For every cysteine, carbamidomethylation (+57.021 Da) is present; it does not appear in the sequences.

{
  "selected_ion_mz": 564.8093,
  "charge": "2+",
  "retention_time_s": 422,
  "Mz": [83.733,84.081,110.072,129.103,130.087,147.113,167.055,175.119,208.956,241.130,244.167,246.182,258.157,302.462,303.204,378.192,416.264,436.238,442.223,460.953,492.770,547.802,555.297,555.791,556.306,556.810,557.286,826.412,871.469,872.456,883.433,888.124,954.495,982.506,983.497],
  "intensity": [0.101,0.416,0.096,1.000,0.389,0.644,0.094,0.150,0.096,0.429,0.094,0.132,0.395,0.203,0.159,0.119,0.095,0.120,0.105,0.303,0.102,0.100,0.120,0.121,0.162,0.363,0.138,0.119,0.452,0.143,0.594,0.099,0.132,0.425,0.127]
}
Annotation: {"y1": 147.113, "y2": 246.182, "y3": 303.204, "y9": 871.469, "y9^2": 436.238, "b2": 258.157, "b7^2": 378.192, "b8": 826.412, "b9": 883.433, "b9^2": 442.223, "b10": 982.506, "y1-18": 129.103, "y1-17": 130.087, "b2-17": 241.130, "immonium K-17": 84.081}
Hits: {"TRPGSQQAGVK": "secure, 99%"}
Mods: none
Formula: C46H81N17O16
Calculated monoisotopic mass: 1127.6047 Da
Error: -0.6 ppm
Cleavages seen: 5 of 10
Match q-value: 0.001
From protein: EGF-like domain-containing protein (A0A7M7G8J4)
Protein positions: 63-73
Species: Nasonia vitripennis
Measured neutral mass: 1127.604 Da

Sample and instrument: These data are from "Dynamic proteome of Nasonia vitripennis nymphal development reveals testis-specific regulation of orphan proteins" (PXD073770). The sample analysed here came from Nasonia vitripennis. The proteins were cleaved with trypsin. Mass spectrometer used: Q Exactive HF.